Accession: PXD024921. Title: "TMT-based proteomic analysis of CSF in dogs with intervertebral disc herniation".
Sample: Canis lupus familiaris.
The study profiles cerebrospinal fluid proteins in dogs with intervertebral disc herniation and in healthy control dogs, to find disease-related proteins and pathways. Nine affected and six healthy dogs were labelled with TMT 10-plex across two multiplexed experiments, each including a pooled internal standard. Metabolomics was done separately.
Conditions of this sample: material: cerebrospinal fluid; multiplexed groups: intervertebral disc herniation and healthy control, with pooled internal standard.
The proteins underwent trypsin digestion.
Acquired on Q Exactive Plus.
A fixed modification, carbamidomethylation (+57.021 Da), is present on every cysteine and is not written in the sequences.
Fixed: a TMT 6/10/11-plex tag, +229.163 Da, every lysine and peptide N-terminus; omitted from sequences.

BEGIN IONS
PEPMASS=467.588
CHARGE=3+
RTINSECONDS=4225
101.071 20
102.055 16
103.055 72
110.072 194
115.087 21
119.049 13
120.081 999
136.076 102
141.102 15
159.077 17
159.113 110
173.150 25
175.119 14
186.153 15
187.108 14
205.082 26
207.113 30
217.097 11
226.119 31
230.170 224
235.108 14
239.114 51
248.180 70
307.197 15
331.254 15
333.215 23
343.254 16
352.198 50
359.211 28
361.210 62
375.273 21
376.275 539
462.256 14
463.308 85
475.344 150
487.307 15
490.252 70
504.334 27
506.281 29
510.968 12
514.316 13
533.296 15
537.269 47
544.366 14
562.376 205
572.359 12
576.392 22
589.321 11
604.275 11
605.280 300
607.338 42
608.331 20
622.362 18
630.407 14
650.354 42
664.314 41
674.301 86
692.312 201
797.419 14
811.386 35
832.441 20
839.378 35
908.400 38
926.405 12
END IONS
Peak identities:
- 376.275: y1 +K
- 475.344: y2 +V
- 562.376: y3 +S
- 361.210: b1 +M
- 490.252: b2 +E
- 605.280: b3 +D
- 692.312: b4 +S
- 839.378: b5 +F
- 926.405: b6 +S
- 544.366: y3-H2O
- 674.301: b4-H2O
- 908.400: b6-H2O
- 333.215: a1
- 462.256: a2
- 664.314: a4
- 811.386: a5
- 159.113: internal SV-CO
- 187.108: internal SV
- 207.113: internal SF-CO
- 217.097: internal SF-H2O
- 235.108: internal SF
- 102.055: Imm-E
- 120.081: Imm-F
- 230.170: intact tag
ID: MEDSFSVK (99%)
Calculated mass: 1399.7423 Da | Bond coverage: 7 of 7 | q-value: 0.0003